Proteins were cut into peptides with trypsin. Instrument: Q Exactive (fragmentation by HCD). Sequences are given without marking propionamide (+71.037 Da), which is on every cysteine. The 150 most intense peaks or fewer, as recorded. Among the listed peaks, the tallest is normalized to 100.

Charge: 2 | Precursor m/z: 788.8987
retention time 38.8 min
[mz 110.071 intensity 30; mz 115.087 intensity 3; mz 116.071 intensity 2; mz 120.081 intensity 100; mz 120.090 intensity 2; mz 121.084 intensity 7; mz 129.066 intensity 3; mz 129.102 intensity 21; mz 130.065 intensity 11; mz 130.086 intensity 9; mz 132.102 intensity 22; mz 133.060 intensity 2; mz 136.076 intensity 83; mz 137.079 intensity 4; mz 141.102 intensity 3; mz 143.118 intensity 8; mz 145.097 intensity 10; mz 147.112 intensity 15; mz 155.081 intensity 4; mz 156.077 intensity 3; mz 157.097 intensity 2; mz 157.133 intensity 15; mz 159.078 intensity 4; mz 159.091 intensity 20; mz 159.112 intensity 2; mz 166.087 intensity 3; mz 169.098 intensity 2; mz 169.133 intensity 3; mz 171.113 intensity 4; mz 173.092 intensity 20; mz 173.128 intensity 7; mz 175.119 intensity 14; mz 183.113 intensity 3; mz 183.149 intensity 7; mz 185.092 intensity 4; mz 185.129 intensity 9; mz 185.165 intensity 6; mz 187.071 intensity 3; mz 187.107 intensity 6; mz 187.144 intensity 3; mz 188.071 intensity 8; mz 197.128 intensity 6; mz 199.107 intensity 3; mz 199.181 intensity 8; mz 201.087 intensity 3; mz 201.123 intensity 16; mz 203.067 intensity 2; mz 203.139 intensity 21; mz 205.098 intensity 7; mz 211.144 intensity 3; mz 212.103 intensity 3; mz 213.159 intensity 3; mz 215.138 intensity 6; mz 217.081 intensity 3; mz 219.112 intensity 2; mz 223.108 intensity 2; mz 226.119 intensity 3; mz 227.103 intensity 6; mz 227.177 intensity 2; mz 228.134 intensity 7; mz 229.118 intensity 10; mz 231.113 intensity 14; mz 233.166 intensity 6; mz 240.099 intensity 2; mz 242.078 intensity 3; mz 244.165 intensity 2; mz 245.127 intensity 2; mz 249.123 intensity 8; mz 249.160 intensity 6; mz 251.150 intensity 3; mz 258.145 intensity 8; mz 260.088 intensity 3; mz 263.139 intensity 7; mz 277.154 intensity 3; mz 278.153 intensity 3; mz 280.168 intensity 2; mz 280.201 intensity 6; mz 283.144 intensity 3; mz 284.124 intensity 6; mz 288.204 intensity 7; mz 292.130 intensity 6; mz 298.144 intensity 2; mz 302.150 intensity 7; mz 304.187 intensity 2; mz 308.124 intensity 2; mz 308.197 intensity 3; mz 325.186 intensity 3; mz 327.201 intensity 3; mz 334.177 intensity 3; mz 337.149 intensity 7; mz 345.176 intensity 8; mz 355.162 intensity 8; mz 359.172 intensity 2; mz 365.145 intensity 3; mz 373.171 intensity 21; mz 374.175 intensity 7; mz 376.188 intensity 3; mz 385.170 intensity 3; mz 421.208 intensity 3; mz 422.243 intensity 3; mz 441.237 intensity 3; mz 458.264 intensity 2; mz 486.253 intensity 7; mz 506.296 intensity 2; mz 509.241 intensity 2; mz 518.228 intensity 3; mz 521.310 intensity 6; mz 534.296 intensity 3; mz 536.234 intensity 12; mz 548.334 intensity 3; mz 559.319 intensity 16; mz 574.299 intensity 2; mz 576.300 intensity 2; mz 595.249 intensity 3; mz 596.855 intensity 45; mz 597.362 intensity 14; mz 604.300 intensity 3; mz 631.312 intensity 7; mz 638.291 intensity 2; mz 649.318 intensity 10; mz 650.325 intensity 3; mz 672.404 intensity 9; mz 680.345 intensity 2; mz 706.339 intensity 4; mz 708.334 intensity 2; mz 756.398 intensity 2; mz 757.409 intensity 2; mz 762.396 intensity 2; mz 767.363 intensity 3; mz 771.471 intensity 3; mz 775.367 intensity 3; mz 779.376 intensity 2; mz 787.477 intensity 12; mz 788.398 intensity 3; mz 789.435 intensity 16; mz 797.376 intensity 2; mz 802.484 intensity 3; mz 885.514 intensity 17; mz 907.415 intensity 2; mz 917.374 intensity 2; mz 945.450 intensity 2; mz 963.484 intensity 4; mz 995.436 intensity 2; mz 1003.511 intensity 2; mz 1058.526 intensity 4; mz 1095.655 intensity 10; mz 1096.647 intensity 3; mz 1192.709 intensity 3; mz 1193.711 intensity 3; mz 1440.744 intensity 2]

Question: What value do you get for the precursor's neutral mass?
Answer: Neutral mass = 2 × (m/z − 1.00728) = 1575.783 Da.

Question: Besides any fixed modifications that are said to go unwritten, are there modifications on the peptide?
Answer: No, there is none to report.

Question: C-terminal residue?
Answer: Leucine or isoleucine, i.e. L/I.

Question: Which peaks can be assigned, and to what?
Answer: [(132.102, "y1"), (203.139, "y2"), (304.187, "y3"), (229.118, "b2"), (373.171, "b4"), (486.253, "b5"), (649.318, "b6"), (762.396, "b7"), (963.484, "b10"), (185.129, "y2-H2O"), (797.376, "y8-H2O"), (355.162, "b4-H2O"), (631.312, "b6-H2O"), (201.123, "a2"), (345.176, "a4"), (242.078, "DSG-H2O internal"), (258.145, "SGL internal"), (260.088, "DSG internal"), (308.124, "SGY internal"), (334.177, "GLY internal"), (365.145, "GSGY internal"), (421.208, "SGLY internal"), (120.081, "imm(F)"), (136.076, "imm(Y)"), (121.084, "imm(F) iso1"), (137.079, "imm(Y) iso1"), (374.175, "b4 iso1"), (650.325, "b6 iso1")]

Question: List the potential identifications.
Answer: IDSGLYLGSGYFTAI - 99%

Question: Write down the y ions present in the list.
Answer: y1, y2 and y3.

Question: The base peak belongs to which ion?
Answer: That peak, m/z 120.081, is imm(F): the immonium ion of phenylalanine.